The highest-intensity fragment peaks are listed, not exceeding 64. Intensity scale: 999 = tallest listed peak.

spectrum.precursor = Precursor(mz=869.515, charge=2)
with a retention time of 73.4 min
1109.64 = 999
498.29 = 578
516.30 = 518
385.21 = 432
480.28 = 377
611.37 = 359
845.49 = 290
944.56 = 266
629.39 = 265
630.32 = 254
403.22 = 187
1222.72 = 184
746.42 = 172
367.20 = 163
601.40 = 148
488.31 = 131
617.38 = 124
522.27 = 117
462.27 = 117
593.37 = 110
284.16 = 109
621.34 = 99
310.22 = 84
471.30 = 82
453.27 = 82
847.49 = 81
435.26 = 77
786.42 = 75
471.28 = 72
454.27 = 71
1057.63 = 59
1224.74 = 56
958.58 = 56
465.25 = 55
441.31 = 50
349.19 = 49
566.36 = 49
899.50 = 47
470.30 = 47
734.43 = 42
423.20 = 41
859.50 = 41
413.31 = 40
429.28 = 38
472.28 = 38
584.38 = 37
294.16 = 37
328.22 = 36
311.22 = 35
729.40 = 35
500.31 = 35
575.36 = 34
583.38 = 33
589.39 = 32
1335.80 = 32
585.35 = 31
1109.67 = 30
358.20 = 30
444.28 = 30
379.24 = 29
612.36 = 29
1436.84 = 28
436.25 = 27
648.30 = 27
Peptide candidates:
  STLTLIPLLGVHEVVF - firm, 99%
Theoretical neutral mass: 1737.0077 Da
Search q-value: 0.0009
Protein match: Glucagon receptor (GCGR, P47871)
Protein's organism: Homo sapiens
Termini: one end was not made by the enzyme
Matched peaks: 1109.64 -> y10; 498.29 -> b5-H2O; 516.30 -> b5; 385.21 -> b4-H2O; 611.37 -> b6-H2O; 629.39 -> b6; 630.32 -> y5; 403.22 -> b4; 1222.72 -> y11; 601.40 -> a6; 488.31 -> a5; 617.38 -> int(PLLGVH); 284.16 -> b3-H2O; 786.42 -> y7; 465.25 -> int(VHEV); 441.31 -> int(LTLI); 899.50 -> y8; 423.20 -> int(GVHE); 294.16 -> int(GVH); 328.22 -> int(LTL); 729.40 -> y6; 1335.80 -> y12; 1436.84 -> y13

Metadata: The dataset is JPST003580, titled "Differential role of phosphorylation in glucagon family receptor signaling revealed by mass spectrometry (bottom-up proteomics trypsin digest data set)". Derived from Homo sapiens. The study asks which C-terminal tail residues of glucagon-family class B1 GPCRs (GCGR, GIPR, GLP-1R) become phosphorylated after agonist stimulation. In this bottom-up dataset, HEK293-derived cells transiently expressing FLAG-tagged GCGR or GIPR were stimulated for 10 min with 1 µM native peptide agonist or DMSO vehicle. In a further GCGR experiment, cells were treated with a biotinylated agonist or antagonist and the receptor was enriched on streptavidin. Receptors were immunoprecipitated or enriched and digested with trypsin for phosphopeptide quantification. Conditions of this sample: strain: FreeStyle 293-F; material: cells; treatment: vehicle (DMSO); time: 10 min. Protein cleavage by trypsin.